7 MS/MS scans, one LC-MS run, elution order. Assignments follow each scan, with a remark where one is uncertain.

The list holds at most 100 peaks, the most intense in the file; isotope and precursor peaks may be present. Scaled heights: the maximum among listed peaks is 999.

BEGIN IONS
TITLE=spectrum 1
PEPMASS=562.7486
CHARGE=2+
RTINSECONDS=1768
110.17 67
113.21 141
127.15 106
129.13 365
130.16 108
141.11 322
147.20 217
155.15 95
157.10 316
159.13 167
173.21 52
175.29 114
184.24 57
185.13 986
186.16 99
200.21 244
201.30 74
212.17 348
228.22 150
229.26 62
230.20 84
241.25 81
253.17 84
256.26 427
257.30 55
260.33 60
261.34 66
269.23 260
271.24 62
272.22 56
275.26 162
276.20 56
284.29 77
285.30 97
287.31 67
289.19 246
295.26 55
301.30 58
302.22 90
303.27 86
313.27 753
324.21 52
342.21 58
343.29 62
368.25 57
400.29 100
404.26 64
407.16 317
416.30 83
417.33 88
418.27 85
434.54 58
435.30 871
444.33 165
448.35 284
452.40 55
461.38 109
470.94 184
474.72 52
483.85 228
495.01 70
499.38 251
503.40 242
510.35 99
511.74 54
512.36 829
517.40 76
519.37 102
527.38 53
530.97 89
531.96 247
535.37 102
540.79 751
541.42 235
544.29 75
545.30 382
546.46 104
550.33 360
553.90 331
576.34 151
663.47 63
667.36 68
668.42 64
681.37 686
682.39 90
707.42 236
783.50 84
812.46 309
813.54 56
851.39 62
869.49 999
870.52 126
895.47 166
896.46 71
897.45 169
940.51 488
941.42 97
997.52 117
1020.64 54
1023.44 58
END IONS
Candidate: [+26.0157]-TGAGMMDC[+57.0215]KK
P(correct): 85%
Calculated mass: 1123.4824 Da; Error: +0.2 ppm; Share of listed intensity explained: 48%
Assigned peaks: 147.20 y(1), 275.26 y(2), 435.30 y(3), 550.33 y(4), 681.37 y(5), 812.46 y(6), 869.49 y(7), 940.51 y(8), 470.94 y(8)(2+), 997.52 y(9), 499.38 y(9)(2+), 185.13 b(2), 256.26 b(3), 313.27 b(4), 444.33 b(5), 129.13 y(1)-H2O, 417.33 y(3)-H2O, 663.47 y(5)-H2O, 851.39 y(7)-H2O, 295.26 b(4)-H2O, 157.10 a(2), 228.22 a(3), 285.30 a(4), 416.30 a(5), 553.90 precursor-H2O(2+), 682.39 y(5)+i, 813.54 y(6)+i, 870.52 y(7)+i, 941.42 y(8)+i

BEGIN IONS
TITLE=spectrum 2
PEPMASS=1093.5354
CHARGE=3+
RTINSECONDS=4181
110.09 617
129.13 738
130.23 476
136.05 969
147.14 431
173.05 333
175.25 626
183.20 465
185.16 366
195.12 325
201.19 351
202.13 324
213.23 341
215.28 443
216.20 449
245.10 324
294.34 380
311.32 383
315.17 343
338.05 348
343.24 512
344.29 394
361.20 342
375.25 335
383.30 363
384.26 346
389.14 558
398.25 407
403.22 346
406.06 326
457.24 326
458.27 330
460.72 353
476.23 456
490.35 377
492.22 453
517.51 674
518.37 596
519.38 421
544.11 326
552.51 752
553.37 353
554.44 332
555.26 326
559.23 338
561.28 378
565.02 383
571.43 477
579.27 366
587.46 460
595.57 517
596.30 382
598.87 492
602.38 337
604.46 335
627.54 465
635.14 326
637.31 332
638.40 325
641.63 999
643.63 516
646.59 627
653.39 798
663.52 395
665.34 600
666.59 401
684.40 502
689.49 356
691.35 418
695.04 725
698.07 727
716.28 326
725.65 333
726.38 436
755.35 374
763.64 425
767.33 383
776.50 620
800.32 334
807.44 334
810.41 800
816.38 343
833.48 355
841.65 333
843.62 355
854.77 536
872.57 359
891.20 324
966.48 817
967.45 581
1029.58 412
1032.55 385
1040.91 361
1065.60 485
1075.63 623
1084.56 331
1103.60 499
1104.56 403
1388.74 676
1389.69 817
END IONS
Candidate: AKAEHAGEKLSC[+57.0215]IMVTYPSTHGVYEETIR as its M+1 isotope
P(correct): 99%
Calculated mass: 3276.5907 Da; Share of listed intensity explained: 16%
Assigned peaks: 175.25 y(1), 389.14 y(3), 810.41 y(6), 966.48 y(8), 1103.60 y(9), 1388.74 y(12), 665.34 b(7), 110.09 H immonium, 136.05 Y immonium, 967.45 y(8)+i, 1104.56 y(9)+i

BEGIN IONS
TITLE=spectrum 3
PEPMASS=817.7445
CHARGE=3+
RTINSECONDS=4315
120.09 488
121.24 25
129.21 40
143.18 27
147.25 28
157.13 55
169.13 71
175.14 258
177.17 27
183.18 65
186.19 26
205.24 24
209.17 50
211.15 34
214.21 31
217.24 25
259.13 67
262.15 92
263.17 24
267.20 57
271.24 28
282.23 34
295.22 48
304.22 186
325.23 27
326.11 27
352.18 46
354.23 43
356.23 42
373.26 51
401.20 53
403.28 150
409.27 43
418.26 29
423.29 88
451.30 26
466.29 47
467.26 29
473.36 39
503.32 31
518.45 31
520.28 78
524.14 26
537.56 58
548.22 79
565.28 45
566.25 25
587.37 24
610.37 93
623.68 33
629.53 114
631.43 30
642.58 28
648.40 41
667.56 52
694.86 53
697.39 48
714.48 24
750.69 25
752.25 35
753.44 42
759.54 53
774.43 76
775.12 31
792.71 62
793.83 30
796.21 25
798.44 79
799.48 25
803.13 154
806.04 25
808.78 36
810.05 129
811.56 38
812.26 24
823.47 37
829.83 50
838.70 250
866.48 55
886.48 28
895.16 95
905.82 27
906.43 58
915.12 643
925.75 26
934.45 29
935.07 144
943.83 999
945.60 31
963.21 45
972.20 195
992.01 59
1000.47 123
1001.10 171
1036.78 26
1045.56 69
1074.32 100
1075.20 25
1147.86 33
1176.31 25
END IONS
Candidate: VGFFNPIASEK[+58.0055]EEGTRLDLDR
P(correct): 70%
Assigned peaks: 175.14 y(1), 403.28 y(3), 631.43 y(5), 945.60 y(8), 803.13 y(13)(2+), 838.70 y(14)(2+), 943.83 y(16)(2+), 1001.10 y(17)(2+), 304.22 b(3), 451.30 b(4), 565.28 b(5), 935.07 y(16)-H2O(2+), 423.29 a(4), 1074.32 y(18)(2+) or y(9), 120.09 F immonium

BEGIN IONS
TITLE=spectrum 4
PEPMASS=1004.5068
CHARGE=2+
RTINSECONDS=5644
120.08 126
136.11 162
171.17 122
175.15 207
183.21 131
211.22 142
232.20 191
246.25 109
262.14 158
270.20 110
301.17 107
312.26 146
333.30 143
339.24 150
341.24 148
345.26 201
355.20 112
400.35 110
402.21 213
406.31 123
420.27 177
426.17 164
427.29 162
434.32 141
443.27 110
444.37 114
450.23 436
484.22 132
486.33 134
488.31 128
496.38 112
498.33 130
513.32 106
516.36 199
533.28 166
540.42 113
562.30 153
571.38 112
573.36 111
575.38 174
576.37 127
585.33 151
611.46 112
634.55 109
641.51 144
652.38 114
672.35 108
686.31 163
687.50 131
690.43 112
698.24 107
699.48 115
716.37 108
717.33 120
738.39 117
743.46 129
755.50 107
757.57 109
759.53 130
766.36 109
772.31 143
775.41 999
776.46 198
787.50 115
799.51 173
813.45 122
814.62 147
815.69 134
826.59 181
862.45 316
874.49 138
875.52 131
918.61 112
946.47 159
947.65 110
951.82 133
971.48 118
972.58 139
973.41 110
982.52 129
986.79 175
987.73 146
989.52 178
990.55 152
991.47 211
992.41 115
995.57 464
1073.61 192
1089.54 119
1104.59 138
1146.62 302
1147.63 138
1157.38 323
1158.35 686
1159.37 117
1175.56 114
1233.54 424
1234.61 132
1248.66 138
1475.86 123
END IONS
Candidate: FNSAITN[+0.9840]LGNTVNNLTSAR
P(correct): 90%
Other candidates: FNSAITNLGN[+0.9840]TVNNLTSAR, 5%
Calculated mass: 2007.0021 Da; Error: -1.5 ppm; Share of listed intensity explained: 31%
Assigned peaks (first sequence): 175.15 y(1), 246.25 y(2), 333.30 y(3), 434.32 y(4), 775.41 y(7), 874.49 y(8), 488.31 y(9)(2+), 1089.54 y(10), 1146.62 y(11), 1475.86 y(14), 738.39 y(14)(2+), 262.14 b(2), 420.27 b(4), 533.28 b(5), 862.45 b(8), 1233.54 b(12), 402.21 b(4)-H2O, 516.36 b(5)-NH3, 995.57 precursor-H2O(2+), 776.46 y(7)+i, 1147.63 y(11)+i, 1234.61 b(12)+i

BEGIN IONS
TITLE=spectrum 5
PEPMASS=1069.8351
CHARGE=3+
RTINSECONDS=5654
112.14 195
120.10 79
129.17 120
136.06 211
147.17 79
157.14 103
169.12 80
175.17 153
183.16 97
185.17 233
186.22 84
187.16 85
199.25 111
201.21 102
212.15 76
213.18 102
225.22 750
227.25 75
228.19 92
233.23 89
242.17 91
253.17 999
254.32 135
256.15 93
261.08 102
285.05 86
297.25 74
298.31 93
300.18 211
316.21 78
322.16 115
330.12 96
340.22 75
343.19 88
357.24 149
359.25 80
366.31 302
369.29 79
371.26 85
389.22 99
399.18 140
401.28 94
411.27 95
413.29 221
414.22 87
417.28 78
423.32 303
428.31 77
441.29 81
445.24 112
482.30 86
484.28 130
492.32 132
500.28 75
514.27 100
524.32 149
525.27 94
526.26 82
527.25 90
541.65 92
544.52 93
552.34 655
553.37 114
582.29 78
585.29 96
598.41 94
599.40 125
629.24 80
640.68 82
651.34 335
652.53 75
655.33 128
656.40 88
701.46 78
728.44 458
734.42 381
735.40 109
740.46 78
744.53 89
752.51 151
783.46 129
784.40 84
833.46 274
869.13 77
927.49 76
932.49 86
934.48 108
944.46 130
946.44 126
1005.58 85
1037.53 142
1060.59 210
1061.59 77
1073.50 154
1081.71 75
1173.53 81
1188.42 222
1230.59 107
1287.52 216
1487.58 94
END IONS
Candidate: LAAC[+57.0215]FLDSM[+15.9949]ATVGQSSTGYGLNYQYGLFR as its M+1 isotope
P(correct): 90%
Calculated mass: 3205.4849 Da; Share of listed intensity explained: 17%
Assigned peaks: 175.17 y(1), 322.16 y(2), 492.32 y(4), 655.33 y(5), 783.46 y(6), 946.44 y(7), 1060.59 y(8), 1173.53 y(9), 1230.59 y(10), 927.49 y(16)(2+), 1005.58 y(18)(2+), 185.17 b(2), 256.15 b(3), 417.28 y(3)-H2O, 228.19 a(3), 157.14 a(2) or y(1)-H2O, 120.10 F immonium, 136.06 Y immonium, 784.40 y(6)+i, 1061.59 y(8)+i

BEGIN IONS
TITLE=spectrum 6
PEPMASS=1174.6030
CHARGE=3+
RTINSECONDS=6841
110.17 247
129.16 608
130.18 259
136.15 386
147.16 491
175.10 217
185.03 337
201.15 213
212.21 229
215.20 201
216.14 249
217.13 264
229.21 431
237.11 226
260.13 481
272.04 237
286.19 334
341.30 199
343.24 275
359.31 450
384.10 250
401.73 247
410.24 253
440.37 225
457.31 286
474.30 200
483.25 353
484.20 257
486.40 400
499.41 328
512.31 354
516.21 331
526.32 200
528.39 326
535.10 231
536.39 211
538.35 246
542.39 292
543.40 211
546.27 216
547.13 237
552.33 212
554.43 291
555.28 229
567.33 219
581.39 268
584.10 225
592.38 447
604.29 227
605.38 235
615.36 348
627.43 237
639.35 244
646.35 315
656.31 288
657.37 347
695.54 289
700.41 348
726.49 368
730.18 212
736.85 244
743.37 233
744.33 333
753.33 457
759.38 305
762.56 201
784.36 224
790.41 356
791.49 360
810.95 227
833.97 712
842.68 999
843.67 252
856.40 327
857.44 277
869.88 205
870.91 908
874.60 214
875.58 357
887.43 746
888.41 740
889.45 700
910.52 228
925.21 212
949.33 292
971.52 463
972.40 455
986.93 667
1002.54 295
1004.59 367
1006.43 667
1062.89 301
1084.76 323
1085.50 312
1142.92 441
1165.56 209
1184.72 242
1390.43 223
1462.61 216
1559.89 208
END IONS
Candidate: KVANDQSIDLVVDANTVAYNSSDVKDITADVLK as its M+1 isotope
P(correct): 45%
Other candidates: KVAN[+0.9840]DQSIDLVVDANTVAYNSSDVKDITADVLK, 10%; KVANDQ[+0.9840]SIDLVVDANTVAYNSSDVKDITADVLK, 10%; KVANDQSIDLVVDANTVAYN[+0.9840]SSDVKDITADVLK, 5%
Assigned peaks (first sequence): 147.16 y(1), 260.13 y(2), 359.31 y(3), 474.30 y(4), 646.35 y(6), 759.38 y(7), 874.60 y(8), 1002.54 y(9), 869.88 y(16)(2+), 1062.89 y(20)(2+), 528.39 b(5), 656.31 b(6), 743.37 b(7), 856.40 b(8), 971.52 b(9), 486.40 b(9)(2+), 1084.76 b(10), 592.38 b(11)(2+), 842.68 b(16)(2+), 129.16 y(1)-H2O, 341.30 y(3)-H2O, 457.31 y(4)-NH3, 639.35 b(6)-NH3, 136.15 Y immonium

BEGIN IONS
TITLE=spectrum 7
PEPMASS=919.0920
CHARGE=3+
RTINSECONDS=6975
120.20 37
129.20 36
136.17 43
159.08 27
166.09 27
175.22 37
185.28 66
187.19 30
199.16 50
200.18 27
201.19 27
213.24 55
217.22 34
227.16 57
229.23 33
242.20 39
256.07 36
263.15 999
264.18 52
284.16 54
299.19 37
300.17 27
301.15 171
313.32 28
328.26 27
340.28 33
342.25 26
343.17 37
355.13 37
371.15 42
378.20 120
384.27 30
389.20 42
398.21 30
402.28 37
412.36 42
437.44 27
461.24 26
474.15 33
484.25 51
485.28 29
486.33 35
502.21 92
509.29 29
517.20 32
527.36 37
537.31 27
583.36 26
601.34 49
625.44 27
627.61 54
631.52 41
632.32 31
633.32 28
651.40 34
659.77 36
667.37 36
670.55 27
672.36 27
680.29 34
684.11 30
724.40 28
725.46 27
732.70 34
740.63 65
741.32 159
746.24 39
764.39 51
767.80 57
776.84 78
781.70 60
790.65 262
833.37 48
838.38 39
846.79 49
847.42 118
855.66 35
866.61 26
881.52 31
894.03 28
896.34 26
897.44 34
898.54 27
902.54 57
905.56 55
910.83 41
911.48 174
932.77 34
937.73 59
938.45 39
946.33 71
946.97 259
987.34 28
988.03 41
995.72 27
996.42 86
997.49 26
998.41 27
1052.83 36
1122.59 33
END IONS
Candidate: YHTDDNN[+0.9840]HQGALNVIQAVLDGTDPF
P(correct): 40%
Other candidates: YHTDDNNHQ[+0.9840]GALNVIQAVLDGTDPF, 20%; YHTDDN[+0.9840]NHQGALNVIQAVLDGTDPF, 15%; YHTDDNNHQGALN[+0.9840]VIQAVLDGTDPF, 15%
Assigned peaks (first sequence): 166.09 y(1), 263.15 y(2), 378.20 y(3), 651.40 y(6), 764.39 y(7), 301.15 b(2), 402.28 b(3), 517.20 b(4), 998.41 b(8), 741.32 b(13)(2+), 790.65 b(14)(2+), 847.42 b(15)(2+), 911.48 b(16)(2+), 946.97 b(17)(2+), 996.42 b(18)(2+) or y(19)-H2O(2+), 120.20 F immonium

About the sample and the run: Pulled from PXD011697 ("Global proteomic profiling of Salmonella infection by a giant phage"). Sample details: organism: Salmonella enterica serovar Typhimurium; material: cells; medium: M9CA medium with glucose. The peptides come from proteins digested with trypsin. The spectra were recorded on Orbitrap Fusion Lumos. Fragment tolerance: 0.5 m/z.